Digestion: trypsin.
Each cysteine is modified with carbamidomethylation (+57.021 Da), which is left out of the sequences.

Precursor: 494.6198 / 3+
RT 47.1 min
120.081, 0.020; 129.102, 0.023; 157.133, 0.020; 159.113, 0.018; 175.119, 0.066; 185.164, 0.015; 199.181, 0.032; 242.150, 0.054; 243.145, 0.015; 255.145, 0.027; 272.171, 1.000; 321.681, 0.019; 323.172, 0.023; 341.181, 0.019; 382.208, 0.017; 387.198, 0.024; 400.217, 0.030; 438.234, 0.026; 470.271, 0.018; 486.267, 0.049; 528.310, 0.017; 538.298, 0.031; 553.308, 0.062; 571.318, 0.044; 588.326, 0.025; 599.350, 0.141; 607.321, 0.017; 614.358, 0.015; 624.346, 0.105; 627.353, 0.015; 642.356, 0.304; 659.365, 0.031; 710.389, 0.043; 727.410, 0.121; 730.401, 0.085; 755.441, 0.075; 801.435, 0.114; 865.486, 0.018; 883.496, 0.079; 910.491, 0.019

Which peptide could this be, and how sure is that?
NKGGLTALQLVDPR, probability 99%

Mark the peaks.
175.119 y1, 242.150 int LQ, 243.145 b2, 255.145 y2-NH3, 272.171 y2, 321.681 b7^2+, 387.198 y3, 470.271 b5, 486.267 y4, 553.308 b6-H2O, 571.318 b6, 599.350 y5, 614.358 a7, 624.346 b7-H2O, 642.356 b7, 710.389 y6-NH3, 727.410 y6, 755.441 b8, 865.486 b9-H2O, 883.496 b9

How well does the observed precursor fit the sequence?
Error in ppm: +0.9 (calculated m/z 494.6193).

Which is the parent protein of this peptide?
Ankyrin repeat protein (SMACR_01268, A0A8S8ZSJ3), residues 130 to 143.